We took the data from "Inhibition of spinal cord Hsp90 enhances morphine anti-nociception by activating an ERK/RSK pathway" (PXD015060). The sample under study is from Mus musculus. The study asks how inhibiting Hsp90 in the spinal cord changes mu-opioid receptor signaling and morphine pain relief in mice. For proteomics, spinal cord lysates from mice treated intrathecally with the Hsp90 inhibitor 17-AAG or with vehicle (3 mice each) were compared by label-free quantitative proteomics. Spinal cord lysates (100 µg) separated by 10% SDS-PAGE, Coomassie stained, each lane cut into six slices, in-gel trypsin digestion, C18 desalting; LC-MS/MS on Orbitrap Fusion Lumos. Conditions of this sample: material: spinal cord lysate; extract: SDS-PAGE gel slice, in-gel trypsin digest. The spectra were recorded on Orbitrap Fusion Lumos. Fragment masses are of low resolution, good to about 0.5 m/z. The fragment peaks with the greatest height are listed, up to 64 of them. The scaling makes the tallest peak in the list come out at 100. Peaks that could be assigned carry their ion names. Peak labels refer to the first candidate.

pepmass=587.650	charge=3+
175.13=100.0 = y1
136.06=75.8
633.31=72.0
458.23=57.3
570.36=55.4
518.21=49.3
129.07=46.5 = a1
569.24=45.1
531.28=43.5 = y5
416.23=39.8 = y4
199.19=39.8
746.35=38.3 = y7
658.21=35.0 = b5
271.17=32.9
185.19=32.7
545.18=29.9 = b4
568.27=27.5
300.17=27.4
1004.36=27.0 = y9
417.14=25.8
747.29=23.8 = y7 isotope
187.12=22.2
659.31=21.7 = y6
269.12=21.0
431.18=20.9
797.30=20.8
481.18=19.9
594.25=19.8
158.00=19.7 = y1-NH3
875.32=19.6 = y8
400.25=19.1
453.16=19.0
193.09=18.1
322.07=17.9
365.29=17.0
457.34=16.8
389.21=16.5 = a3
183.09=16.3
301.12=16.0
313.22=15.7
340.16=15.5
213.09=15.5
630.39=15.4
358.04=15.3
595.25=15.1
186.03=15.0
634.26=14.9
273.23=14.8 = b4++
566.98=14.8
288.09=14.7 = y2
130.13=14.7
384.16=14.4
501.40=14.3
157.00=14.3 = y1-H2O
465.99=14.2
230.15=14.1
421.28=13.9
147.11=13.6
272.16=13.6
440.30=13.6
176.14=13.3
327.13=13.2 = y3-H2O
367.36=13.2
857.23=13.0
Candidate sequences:
1) RM(+15.99)LQLVEESKDAGIR 0.99
Mods: oxidation on M2 | Elemental formula: C73H129N23O25S | Neutral mass: 1759.928 Da